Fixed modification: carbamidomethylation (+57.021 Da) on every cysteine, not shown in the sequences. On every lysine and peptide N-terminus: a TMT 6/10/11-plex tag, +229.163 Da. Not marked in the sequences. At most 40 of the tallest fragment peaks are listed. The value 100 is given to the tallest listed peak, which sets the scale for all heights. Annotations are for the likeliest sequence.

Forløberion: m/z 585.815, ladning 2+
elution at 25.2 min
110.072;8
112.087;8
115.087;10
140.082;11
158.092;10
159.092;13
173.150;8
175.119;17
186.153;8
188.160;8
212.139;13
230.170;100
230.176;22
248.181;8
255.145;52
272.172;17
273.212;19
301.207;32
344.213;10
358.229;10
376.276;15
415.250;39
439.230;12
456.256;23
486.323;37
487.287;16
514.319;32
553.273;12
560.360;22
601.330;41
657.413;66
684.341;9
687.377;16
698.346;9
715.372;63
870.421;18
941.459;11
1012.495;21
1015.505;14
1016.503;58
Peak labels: [(230.170, "cleaved tag"), (715.372, "b4"), (255.145, "y2-NH3"), (601.330, "b3"), (301.207, "b1"), (456.256, "y4"), (273.212, "a1"), (870.421, "y7"), (272.172, "y2"), (175.119, "y1"), (487.287, "b2"), (687.377, "a4"), (159.092, "imm. W"), (553.273, "y5-NH3"), (439.230, "y4-NH3"), (158.092, "y1-NH3"), (698.346, "b4-NH3"), (684.341, "y6"), (112.087, "imm. R-NH3")]
Proposed sequence: AWNNPSPR - 99%
Modified residues: only the fixed ones
Molecular formula: C49[13C]4H80N15[15N]O14
Calculated mass: 1169.6144 Da
Matched intensity: 53%
Cleavages seen: 6 of 7
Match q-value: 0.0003
Observed mass: 1169.615 Da

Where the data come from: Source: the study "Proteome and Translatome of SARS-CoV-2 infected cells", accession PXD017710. The sample originates from Homo sapiens. Recorded for this sample: run type: fraction series; material: cells; fraction: 5. Proteolysis was carried out with trypsin. Acquisition: HCD on Q Exactive HF.